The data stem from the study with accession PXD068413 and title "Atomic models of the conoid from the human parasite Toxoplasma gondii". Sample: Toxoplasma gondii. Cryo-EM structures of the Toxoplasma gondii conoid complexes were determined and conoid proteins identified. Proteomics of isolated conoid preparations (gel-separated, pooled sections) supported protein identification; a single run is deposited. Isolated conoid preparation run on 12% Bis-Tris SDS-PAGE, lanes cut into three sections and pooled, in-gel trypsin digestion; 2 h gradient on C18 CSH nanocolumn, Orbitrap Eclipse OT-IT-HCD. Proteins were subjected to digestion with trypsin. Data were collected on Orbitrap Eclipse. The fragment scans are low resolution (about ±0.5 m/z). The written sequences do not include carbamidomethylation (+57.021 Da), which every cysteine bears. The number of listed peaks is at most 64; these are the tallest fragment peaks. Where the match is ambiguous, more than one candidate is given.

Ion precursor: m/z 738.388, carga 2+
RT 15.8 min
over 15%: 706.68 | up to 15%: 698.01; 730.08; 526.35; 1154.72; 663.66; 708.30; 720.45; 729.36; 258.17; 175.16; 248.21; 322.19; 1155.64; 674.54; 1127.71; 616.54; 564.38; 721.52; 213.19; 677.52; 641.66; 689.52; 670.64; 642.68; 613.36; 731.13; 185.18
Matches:
#1 KRQEQELLEM(ox)R [90%]
Monoisotopic mass: 1474.7562 Da
Matched intensity: 7%
Backbone bonds with an ion: 3 of 10
Protein: ATPase, AAA family protein (TGME49_234420, A0A125YNK2)
Protein positions: 157-167
Annotated peaks: 1154.72 (b9); 729.36 (prec-18^2+); 175.16 (y1); 1155.64 (b9 isotope); 564.38 (y4)